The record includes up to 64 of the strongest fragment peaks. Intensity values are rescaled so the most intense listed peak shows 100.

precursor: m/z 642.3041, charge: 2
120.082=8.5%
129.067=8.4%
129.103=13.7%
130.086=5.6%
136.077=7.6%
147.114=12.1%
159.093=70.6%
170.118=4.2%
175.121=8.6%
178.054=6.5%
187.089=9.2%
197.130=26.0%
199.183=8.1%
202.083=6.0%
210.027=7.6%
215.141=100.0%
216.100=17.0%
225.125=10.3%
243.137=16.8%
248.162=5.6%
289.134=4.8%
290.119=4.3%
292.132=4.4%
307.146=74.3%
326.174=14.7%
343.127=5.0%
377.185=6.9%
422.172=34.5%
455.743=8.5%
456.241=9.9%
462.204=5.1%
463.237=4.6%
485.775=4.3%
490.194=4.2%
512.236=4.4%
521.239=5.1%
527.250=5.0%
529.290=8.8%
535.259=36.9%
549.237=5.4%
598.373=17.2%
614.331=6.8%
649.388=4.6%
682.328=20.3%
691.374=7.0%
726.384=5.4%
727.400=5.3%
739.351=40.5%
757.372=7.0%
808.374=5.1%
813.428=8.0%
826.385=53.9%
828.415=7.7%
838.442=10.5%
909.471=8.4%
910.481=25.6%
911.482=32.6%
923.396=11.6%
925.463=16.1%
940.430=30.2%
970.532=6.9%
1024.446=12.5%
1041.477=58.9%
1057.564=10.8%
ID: EITNSGFLDC[+57.0215]K
Match confidence: 99%
Not ruled out: none
PTMs: carbamidomethylation on C10
Chemical formula: C54H86N14O20S
Precursor mass error: +5.7 ppm
Bond coverage: 9 of 10
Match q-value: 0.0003
Order taken from the database: E1-I2
Fragment matches:
120.082=8.5% imm. F
129.067=8.4% ?
129.103=13.7% y1-H2O
130.086=5.6% y1-NH3
136.077=7.6% ?
147.114=12.1% y1
159.093=70.6% ?
170.118=4.2% ?
175.121=8.6% ?
178.054=6.5% ?
187.089=9.2% ?
197.130=26.0% ?
199.183=8.1% ?
202.083=6.0% int(NS)
210.027=7.6% ?
215.141=100.0% a2
216.100=17.0% int(TN)
225.125=10.3% b2-H2O
243.137=16.8% b2
248.162=5.6% ?
289.134=4.8% y2-H2O
290.119=4.3% y2-NH3
292.132=4.4% int(SGF)
307.146=74.3% y2
326.174=14.7% b3-H2O
343.127=5.0% ?
377.185=6.9% ?
422.172=34.5% y3
455.743=8.5% ?
456.241=9.9% ?
462.204=5.1% y8-NH3^2+
463.237=4.6% ?
485.775=4.3% ?
490.194=4.2% ?
512.236=4.4% y9-H2O^2+
521.239=5.1% y9^2+
527.250=5.0% b5-H2O
529.290=8.8% ?
535.259=36.9% y4
549.237=5.4% ?
598.373=17.2% ?
614.331=6.8% ?
649.388=4.6% ?
682.328=20.3% y5
691.374=7.0% ?
726.384=5.4% ?
727.400=5.3% ?
739.351=40.5% y6
757.372=7.0% ?
808.374=5.1% y7-H2O
813.428=8.0% ?
826.385=53.9% y7
828.415=7.7% ?
838.442=10.5% ?
909.471=8.4% ?
910.481=25.6% ?
911.482=32.6% ?
923.396=11.6% y8-NH3
925.463=16.1% ?
940.430=30.2% y8
970.532=6.9% ?
1024.446=12.5% y9-NH3
1041.477=58.9% y9
1057.564=10.8% ?

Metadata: The digestion used trypsin. Instrument: Orbitrap Fusion Lumos (fragmentation by HCD).